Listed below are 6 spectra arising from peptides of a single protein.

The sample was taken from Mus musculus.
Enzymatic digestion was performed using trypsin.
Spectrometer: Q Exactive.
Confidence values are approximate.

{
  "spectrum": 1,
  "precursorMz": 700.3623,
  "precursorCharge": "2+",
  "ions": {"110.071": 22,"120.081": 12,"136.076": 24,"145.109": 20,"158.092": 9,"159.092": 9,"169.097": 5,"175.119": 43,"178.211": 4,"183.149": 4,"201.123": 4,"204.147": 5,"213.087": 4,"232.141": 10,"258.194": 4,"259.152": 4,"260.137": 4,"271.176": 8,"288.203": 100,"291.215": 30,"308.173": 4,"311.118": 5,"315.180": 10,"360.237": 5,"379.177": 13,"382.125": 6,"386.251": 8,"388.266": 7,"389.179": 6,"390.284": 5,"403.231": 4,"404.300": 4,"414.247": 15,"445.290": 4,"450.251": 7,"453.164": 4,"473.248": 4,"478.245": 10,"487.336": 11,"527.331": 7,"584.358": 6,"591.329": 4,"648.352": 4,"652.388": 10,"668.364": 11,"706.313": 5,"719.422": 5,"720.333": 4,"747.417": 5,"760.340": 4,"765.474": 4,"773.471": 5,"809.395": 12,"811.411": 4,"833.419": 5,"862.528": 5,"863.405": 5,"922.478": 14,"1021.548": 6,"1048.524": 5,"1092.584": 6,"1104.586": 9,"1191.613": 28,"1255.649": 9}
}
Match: [+144.1021]-SM[+15.9949]VLGYWDIR
Probability: 0.99
What each peak is: y2 (288.203) | y1 (175.119) | immonium Y (136.076) | whole tag (145.109) | b3-CH4SO (414.247) | y7 (922.478) | b2 (379.177) | y6 (809.395) | precursor-CH4SO++ (668.364) | b1 (232.141) | b3 (478.245) | b2-CH4SO (315.180) | y1-NH3 (158.092) | y9-CH4SO (1104.586) | immonium W (159.092) | y2-NH3 (271.176) | b4-CH4SO (527.331) | a3 (450.251) | y8 (1021.548) | b8-CH4SO (1048.524) | a1 (204.147) | b6-CH4SO (747.417) | b5 (648.352) | y3 (403.231) | b6 (811.411) | b4 (591.329)

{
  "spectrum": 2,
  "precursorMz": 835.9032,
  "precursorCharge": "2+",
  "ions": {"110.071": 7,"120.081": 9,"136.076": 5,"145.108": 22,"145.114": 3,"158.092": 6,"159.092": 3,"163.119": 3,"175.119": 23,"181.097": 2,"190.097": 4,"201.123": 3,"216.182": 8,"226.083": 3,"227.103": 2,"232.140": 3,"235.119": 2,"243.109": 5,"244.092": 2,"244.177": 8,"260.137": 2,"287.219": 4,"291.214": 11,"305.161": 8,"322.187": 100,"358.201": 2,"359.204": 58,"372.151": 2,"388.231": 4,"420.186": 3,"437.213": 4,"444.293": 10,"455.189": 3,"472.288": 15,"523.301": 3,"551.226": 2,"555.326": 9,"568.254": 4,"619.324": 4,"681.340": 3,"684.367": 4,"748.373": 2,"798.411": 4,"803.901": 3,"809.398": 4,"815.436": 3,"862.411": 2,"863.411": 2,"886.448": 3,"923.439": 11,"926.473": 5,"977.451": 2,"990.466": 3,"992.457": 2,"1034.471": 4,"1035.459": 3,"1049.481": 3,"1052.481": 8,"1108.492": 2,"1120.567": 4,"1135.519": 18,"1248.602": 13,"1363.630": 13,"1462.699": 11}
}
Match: [+144.1021]-VDIM[+15.9949]ENQIMDFR
Probability: 0.99
What each peak is: y2 (322.187) | b2 (359.204) | y1 (175.119) | whole tag (145.108) | y9-CH4SO (1135.519) | b3 (472.288) | y11-CH4SO (1363.630) | y10-CH4SO (1248.602) | y7 (923.439) | a3 (444.293) | b4-CH4SO (555.326) | immonium F (120.081) | y8 (1052.481) | b1 (244.177) | y2-NH3 (305.161) | a1 (216.182) | y1-NH3 (158.092) | NQ internal (243.109) | b7-CH4SO (926.473) | b4 (619.324) | b5-CH4SO (684.367) | b6-CH4SO (798.411) | y3 (437.213) | y8-H2O (1034.471) | y6 (809.398) | y4 (568.254) | y5 (681.340) | precursor-CH4SO++ (803.901) | y3-NH3 (420.186) | b7 (990.466) | EN-H2O internal (226.083) | y8-NH3 (1035.459) | y4-NH3 (551.226) | b6 M+1 (863.411) | b6 (862.411) | ENQ internal (372.151) | b5 (748.373) | EN internal (244.092)

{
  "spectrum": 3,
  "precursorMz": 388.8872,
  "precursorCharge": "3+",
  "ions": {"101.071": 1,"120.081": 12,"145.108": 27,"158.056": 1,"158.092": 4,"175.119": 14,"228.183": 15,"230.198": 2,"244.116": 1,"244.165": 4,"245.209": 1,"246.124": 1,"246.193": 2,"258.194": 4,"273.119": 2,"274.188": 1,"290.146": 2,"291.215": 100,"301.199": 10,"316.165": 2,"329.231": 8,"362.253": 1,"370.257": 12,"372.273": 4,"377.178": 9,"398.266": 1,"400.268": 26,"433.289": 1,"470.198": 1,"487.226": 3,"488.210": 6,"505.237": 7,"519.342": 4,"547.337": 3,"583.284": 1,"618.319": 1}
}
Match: [+144.1021]-IAAFLQSDR
Probability: 0.99
What each peak is: whole tag (145.108) | b3 (400.268) | y1 (175.119) | immonium F (120.081) | y3 (377.178) | b2 (329.231) | y4 (505.237) | y4-NH3 (488.210) | a4 (519.342) | a3 (372.273) | y1-NH3 (158.092) | b1 (258.194) | b4 (547.337) | y4-H2O (487.226) | a1 (230.198) | y2-NH3 (273.119) | y2 (290.146) | y5 (618.319) | immonium Q (101.071) | y4-H2O++ (244.116)

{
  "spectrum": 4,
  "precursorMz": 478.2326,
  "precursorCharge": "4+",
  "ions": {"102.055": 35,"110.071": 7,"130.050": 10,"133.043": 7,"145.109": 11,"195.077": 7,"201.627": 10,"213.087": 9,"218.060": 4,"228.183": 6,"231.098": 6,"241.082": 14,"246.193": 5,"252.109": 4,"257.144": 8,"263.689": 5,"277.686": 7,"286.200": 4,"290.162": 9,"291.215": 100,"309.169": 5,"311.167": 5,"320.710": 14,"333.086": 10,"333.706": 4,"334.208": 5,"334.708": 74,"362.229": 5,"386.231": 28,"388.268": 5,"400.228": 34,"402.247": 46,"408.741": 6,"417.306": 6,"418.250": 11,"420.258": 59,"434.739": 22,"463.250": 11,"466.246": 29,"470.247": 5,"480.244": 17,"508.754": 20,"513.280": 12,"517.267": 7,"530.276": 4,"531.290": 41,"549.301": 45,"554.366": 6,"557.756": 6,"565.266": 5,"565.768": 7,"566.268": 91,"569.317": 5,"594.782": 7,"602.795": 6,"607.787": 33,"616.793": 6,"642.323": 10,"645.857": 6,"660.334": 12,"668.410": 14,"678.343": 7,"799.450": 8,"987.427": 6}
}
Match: [+144.1021]-K[+144.1021]HNMC[+57.0215]GDTEEEK[+144.1021]
Probability: 0.99
What each peak is: y1 (291.215) | b7++ (566.268) | b3++ (334.708) | y2 (420.258) | y2-H2O (402.247) | y3 (549.301) | y3-H2O (531.290) | immonium E (102.055) | b4++ (400.228) | b8-H2O++ (607.787) | b6++ (508.754) | b5++ (480.244) | b3 (668.410) | y4-H2O (660.334) | whole tag (145.109) | C[+57.0215]GD internal (333.086) | y2-H2O++ (201.627) | TE-H2O internal (213.087) | b4 (799.450) | immonium C(cam) (133.043) | b2++ (277.686) | y4 (678.343) | immonium H (110.071) | b8++ (616.793) | b1 (417.306) | b2 (554.366) | TE internal (231.098) | b7-NH3++ (557.756) | C[+57.0215]G internal (218.060) | HN internal (252.109)

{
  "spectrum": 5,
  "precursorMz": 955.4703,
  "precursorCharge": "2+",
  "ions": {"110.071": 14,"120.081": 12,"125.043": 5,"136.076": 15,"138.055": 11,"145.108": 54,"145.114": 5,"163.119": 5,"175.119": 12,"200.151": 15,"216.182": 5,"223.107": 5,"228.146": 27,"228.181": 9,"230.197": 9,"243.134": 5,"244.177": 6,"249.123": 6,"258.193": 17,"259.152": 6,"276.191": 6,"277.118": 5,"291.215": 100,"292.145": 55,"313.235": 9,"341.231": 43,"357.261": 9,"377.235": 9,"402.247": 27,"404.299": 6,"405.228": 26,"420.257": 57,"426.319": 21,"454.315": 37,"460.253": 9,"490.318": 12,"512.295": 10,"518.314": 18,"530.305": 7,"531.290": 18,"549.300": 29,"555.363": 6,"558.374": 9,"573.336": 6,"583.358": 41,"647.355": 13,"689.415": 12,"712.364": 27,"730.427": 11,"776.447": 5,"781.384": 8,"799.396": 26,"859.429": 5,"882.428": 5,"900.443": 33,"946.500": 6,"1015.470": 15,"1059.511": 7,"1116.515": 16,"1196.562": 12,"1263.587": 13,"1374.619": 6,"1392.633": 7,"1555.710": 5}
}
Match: [+144.1021]-M[+15.9949]LLEFTDTSYEEK[+144.1021]
Probability: 0.99
What each peak is: y1 (291.215) | y2 (420.257) | b1 (292.145) | whole tag (145.108) | b2-CH4SO (341.231) | b4-CH4SO (583.358) | b3-CH4SO (454.315) | y6 (900.443) | y3 (549.300) | y4 (712.364) | y2-H2O (402.247) | b2 (405.228) | y5 (799.396) | y3-H2O (531.290) | b3 (518.314) | y8 (1116.515) | immonium Y (136.076) | y7 (1015.470) | y9 (1263.587) | b4 (647.355) | a3 (490.318) | immonium F (120.081) | b5-CH4SO (730.427) | a2 (377.235) | y5-H2O (781.384) | y10 (1392.633) | b7-CH4SO (946.500) | y10-H2O (1374.619) | FT internal (249.123) | LE internal (243.134) | EF internal (277.118) | y6-H2O (882.428)

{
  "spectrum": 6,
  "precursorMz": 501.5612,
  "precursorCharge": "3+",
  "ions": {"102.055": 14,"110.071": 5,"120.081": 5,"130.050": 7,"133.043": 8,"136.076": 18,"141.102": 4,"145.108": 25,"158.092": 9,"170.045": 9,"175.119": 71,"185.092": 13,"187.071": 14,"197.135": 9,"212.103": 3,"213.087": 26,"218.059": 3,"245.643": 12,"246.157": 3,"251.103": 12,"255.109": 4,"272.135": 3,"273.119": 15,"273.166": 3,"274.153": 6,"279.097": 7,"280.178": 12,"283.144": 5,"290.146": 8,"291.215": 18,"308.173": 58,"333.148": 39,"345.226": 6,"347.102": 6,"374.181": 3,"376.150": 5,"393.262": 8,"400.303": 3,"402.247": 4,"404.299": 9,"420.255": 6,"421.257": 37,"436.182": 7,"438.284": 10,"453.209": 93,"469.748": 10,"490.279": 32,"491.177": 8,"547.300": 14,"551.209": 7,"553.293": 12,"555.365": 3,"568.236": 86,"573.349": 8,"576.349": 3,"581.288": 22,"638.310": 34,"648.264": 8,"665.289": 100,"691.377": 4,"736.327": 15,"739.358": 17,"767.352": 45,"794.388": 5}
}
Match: [+144.1021]-YIC[+57.0215]GEAPDYDR
Probability: 0.99
What each peak is: y5 (665.289) | y3 (453.209) | y4 (568.236) | y1 (175.119) | b1 (308.173) | b5 (767.352) | y5++ (333.148) | b2 (421.257) | b4 (638.310) | PD internal (213.087) | whole tag (145.108) | b3 (581.288) | immonium Y (136.076) | a5 (739.358) | y2-NH3 (273.119) | y6 (736.327) | GE internal (187.071) | immonium E (102.055) | PD-CO internal (185.092) | a1 (280.178) | a3 (553.293) | DY-CO internal (251.103) | y1-NH3 (158.092) | PDYD internal (491.177) | immonium C(cam) (133.043) | y5-NH3 (648.264) | a2 (393.262) | y2 (290.146) | y3-NH3 (436.182) | y4-NH3 (551.209) | DY internal (279.097) | C[+57.0215]GE internal (347.102) | PDY internal (376.150) | y2-H2O (272.135) | C[+57.0215]G internal (218.059)

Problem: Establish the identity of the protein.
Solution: Glutathione S-transferase Mu 5 (Gstm5, P48774).

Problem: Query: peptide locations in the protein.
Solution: SMVLGYWDIR (5-14), MLLEFTDTSYEEK (22-34), YICGEAPDYDR (36-46), KHNMCGDTEEEK (86-97), VDIMENQIMDFR (100-111), IAAFLQSDR (197-205).

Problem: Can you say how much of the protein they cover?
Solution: Of the 224 residues in the protein, the peptides cover 67, or 30%.